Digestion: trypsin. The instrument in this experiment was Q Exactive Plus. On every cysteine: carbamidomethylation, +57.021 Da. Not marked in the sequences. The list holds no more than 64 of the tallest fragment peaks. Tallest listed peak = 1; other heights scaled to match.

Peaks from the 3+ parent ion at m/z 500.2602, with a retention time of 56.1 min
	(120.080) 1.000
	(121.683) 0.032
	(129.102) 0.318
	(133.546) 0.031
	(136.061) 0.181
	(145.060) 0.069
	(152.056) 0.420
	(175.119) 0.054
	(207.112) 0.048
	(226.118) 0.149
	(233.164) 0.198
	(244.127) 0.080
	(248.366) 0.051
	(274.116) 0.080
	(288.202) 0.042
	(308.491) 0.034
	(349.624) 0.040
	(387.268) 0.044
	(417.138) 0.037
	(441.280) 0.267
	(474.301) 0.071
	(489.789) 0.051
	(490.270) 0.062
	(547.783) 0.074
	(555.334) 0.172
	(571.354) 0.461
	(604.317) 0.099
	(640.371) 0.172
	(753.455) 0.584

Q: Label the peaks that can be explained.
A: y1 at 175.119 | y2 at 288.202 | y3 at 387.268 | y4 at 474.301 | y5 at 571.354 | y8^2+ at 490.270 | y9^2+ at 547.783 | y10^2+ at 604.317 | b2 at 145.060 | y6-H3PO4 at 640.371 | y7-H3PO4 at 753.455 | y8-H3PO4^2+ at 441.280 | y10-H3PO4^2+ at 555.334 | b3-H2O at 274.116 | int. DK at 244.127 | imm. F at 120.080

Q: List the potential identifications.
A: GSFLDKIS(+79.97)PSVLR
Confidence: secure, 99%
Lower-ranked matches: none close

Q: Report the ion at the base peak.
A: You are looking at imm. F at m/z 120.080, which corresponds to the immonium ion of phenylalanine.

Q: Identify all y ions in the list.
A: y1, y2, y3, y4, y5, y8, y9 and y10.